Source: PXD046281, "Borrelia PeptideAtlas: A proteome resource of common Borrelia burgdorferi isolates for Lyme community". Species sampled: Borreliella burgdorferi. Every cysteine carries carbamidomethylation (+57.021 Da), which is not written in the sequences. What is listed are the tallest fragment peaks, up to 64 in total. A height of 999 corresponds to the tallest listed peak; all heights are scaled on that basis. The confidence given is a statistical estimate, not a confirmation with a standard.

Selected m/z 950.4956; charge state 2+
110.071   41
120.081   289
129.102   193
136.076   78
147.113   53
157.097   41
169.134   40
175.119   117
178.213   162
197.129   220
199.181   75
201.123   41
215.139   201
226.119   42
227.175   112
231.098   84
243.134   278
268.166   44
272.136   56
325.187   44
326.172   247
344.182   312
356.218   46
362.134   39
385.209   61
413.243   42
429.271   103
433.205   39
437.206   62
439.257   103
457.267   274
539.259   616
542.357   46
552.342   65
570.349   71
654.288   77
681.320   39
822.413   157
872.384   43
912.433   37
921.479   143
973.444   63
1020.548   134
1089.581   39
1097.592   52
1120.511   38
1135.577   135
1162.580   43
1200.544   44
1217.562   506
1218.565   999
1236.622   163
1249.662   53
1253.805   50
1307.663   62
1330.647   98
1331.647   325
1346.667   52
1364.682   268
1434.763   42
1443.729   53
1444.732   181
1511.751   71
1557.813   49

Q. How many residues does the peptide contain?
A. Residues: 16.

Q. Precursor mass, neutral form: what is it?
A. By the relation M = (m/z − 1.00728) × 2, M is 1898.977 Da.

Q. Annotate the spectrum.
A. y1 175.119, y4 539.259, y5 654.288, y7 872.384, y8 973.444, y9 1120.511, y10 1217.562, y11 1330.647, y12 1443.729, b2 215.139, b3 344.182, b4 457.267, b5 570.349, y2-NH3 272.136, y10-NH3 1200.544, b2-H2O 197.129, b3-H2O 326.172, b4-H2O 439.257, b5-H2O 552.342, a4 429.271, a5 542.357, int. II-CO 199.181, int. II 227.175, int. TE 231.098, int. EI 243.134, int. EII 356.218, immonium F 120.081, immonium Y 136.076

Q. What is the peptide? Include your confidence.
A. LTEIILPFTFAN(deam)SYNR
Confidence: 99%
Not ruled out: none

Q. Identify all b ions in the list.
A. b2, b3, b4 and b5.

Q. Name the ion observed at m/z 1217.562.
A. The peak at m/z 1217.562 is assigned to y10, which represents the last 10 residues (PFTFANSYNR), charge 1+.

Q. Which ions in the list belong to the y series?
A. y1, y4, y5, y7, y8, y9, y10, y11 and y12.